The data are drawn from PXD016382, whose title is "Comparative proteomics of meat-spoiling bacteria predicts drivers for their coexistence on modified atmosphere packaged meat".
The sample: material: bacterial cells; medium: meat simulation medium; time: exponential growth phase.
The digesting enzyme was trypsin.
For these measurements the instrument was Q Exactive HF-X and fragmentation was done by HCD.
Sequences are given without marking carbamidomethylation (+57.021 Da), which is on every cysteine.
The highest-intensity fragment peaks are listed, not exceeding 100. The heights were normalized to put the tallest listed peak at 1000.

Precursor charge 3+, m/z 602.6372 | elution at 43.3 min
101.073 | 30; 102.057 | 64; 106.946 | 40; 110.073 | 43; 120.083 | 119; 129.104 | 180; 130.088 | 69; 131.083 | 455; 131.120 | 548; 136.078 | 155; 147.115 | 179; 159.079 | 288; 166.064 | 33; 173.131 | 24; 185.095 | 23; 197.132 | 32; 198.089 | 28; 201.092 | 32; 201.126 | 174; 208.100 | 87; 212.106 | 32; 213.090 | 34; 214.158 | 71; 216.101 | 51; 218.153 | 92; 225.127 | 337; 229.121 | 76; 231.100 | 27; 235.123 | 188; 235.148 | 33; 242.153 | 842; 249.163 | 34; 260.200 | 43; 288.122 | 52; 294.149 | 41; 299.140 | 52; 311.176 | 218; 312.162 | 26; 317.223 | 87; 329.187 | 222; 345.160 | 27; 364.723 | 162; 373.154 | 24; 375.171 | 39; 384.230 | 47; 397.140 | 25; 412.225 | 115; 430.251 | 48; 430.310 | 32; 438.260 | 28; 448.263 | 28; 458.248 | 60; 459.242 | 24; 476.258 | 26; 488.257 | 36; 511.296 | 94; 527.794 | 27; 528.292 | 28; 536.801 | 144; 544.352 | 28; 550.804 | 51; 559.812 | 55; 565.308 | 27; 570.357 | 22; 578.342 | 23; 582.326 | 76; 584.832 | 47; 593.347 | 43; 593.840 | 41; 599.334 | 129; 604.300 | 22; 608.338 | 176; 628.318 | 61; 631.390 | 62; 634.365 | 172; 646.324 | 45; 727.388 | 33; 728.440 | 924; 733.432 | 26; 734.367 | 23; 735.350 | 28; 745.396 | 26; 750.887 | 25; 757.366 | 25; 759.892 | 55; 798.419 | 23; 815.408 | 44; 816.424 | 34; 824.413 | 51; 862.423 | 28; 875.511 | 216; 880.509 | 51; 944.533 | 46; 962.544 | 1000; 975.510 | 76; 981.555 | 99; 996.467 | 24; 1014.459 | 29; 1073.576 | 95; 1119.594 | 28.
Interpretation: SAETSDPHTFVPNYLK (99%)
Modified residues: none
Chemical formula: C81H120N20O27
Mass error: +14.7 ppm
Cleavages seen: 10 of 15
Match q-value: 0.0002
From protein: tRNA (Adenosine(37)-N6)-threonylcarbamoyltransferase complex dimerization subunit type 1 TsaB (tsaB, A0A2R7ZWK3)
Taxon: Carnobacterium divergens
Neutral mass: 1804.890 Da
Order not shown by the fragments: S1-A2, T4-D6, P12-Y14
What each peak is: 102.057: imm. E; 110.073: imm. H; 120.083: imm. F; 129.104: y1-H2O+; 130.088: y1-NH3+; 131.083: a2+; 136.078: imm. Y; 147.115: y1+; 159.079: b2+; 260.200: y2+; 288.122: b3+; 311.176: int VPN; 375.171: int PNY; 458.248: int FVPN; 488.257: int PNYL; 550.804: y9-H2O++; 559.812: y9++; 599.334: y10-H2O++; 608.338: y10++; 634.365: y5+; 733.432: y6+; 750.887: y13-H2O++; 759.892: y13++; 815.408: y14-H2O++; 824.413: y14++; 880.509: y7+; 981.555: y8+
Another precursor seems to contribute: LQSFPSNIVAK, charge 2, m/z 602.35; its peaks: 218.153: y2+; 242.153: b2+; 317.223: y3+; 329.187: b3+; 430.310: y4+; 476.258: b4+; 544.352: y5+; 631.390: y6+; 728.440: y7+; 875.511: y8+; 962.544: y9+